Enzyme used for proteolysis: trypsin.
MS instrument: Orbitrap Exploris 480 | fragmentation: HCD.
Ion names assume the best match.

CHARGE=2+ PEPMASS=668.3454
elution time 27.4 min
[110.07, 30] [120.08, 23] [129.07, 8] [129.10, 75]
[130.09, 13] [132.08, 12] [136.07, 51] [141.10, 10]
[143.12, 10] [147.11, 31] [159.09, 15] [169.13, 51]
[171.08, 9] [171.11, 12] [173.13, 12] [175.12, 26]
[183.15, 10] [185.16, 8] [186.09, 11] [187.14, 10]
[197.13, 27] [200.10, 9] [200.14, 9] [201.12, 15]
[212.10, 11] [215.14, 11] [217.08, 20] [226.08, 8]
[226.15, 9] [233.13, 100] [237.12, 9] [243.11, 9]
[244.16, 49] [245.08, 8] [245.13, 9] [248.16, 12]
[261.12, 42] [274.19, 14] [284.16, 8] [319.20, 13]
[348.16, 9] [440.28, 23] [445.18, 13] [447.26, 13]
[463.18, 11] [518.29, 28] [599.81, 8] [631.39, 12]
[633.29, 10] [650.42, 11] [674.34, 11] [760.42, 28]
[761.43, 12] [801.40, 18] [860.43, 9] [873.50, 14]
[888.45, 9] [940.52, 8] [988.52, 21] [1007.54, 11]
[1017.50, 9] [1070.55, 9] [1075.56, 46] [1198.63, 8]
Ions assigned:
a2: 233.13
y1-H2O: 129.10
y10: 1075.56
b2: 261.12
y1: 147.11
y5: 518.29
y7: 760.42
b2-CH4SO: 197.13
y9: 988.52
y8: 873.50
y4: 447.26
y1-NH3: 130.09
y3: 319.20
y6: 631.39
y2: 248.16
b4: 463.18
b3: 348.16
b9: 1017.50
b3-CH4SO: 284.16
First choice: M[+15.9949]LSDIEIAQATK - 99%
Modifications: oxidation on M1
Order not fixed by the main ion series: M1-L2